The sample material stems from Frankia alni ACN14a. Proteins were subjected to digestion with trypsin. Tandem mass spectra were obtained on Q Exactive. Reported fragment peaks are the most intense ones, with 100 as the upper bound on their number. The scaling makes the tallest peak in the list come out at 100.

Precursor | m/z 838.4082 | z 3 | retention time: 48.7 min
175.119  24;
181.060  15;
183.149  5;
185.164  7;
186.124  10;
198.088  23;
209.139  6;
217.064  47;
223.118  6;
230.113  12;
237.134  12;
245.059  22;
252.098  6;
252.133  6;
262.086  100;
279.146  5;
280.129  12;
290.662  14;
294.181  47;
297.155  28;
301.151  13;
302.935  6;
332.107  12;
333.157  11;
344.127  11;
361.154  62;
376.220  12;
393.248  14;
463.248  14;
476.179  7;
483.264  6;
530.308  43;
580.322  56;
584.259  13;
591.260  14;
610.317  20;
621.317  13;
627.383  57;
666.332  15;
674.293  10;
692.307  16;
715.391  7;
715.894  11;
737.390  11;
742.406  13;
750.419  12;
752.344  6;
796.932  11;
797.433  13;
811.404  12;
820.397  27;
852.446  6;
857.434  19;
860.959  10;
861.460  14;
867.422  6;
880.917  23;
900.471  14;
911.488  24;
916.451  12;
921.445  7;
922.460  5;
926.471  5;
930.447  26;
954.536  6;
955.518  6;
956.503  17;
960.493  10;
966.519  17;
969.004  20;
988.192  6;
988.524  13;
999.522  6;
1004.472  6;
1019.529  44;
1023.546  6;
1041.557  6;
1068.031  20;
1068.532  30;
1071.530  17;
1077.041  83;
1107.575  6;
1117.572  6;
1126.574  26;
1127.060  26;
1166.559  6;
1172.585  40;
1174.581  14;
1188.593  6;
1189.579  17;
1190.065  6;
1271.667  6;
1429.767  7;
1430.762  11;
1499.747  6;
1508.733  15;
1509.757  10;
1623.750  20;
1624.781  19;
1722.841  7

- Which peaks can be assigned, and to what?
  y2 +FK at 294.18, y3 +V at 393.25, y4 +H at 530.31, y8 at 954.54, y12 at 1429.77, y12^2 at 715.39, y13^2 +Y at 796.93, y14^2 +Q at 860.96, y15^2 +T at 911.49, y16^2 +D at 969.00, y17^2 +T at 1019.53, y18^2 +D at 1077.04, y19^2 +V at 1126.57, b2 +M[+15.9949]N at 262.09, b3 +V at 361.15, b4 +D at 476.18, y3-17 at 376.22, y14-17^2 at 852.45, y16-17^2 at 960.49, y18-18^2 at 1068.03, y18-17^2 at 1068.53, y19-18^2 at 1117.57, y20-18^2 at 1174.58, b2-64 at 198.09, b2-17 at 245.06, b3-64 at 297.16, b3-17 at 344.13, a3 at 333.16, internal DTD at 332.11, y12^2+i at 715.89, y13^2+i at 797.43, y14^2+i at 861.46, y12+i at 1430.76

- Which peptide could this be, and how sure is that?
  M[+15.9949]NVDTDTQYAFTRPIVDHVFK
Estimated confidence: confident
Looks chimeric with: DSGHKVLYVQNVTDVDDPLLER [z=3] - y1 at 175.12, y5 at 627.38, b7 at 737.39, y6 at 742.41, y7 at 857.43, y8 at 956.50, b9 at 999.52, y9 at 1071.53, y10 at 1172.59